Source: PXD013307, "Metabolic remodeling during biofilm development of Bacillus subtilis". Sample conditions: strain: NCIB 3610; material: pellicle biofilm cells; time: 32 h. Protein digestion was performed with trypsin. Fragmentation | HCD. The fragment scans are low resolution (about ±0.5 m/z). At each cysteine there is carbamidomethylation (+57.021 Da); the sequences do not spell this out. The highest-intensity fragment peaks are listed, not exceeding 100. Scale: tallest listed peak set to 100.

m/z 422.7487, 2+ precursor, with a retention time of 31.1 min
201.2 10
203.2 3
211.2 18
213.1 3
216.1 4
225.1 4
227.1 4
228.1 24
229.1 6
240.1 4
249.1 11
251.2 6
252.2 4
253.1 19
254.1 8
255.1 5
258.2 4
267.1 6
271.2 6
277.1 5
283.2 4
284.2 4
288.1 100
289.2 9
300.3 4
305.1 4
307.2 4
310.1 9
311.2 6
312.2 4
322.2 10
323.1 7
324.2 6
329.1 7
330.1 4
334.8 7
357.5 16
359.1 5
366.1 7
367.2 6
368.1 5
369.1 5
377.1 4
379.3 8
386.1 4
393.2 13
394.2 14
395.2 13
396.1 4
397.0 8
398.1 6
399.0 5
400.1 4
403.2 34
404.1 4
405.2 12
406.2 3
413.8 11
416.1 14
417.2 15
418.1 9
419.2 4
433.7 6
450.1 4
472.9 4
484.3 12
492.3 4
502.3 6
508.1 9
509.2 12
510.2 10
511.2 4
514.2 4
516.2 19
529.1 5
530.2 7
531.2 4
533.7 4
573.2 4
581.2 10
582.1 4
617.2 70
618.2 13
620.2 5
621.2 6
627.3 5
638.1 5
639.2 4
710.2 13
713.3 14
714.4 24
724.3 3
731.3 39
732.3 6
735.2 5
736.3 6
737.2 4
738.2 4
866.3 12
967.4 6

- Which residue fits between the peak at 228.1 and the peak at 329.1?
  Gap of 101.0 observed, consistent with residue mass 101.0 for threonine (T).

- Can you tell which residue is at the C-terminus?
  Arginine (R)

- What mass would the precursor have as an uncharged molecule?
  From (m/z − 1.00728) × 2 we get 843.483 Da.

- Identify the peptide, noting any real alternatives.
  LNTIDLR
Assignment confidence: probable, 95%
Not ruled out: none

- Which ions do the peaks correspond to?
    211.2 b(2)-NH3
  228.1 b(2)
  288.1 y(2)
  329.1 b(3)
  386.1 y(3)-NH3
  403.2 y(3)
  404.1 y(3) 13C
  413.8 precursor-H2O 2+
  516.2 y(4)
  617.2 y(5)
  618.2 y(5) 13C
  713.3 y(6)-H2O
  731.3 y(6)
  732.3 y(6) 13C

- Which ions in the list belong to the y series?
  y2, y3, y4, y5 and y6.

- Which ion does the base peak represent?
  Ion: y(2). m/z: 288.1. Corresponds to the last 2 residues (LR), charge 1+.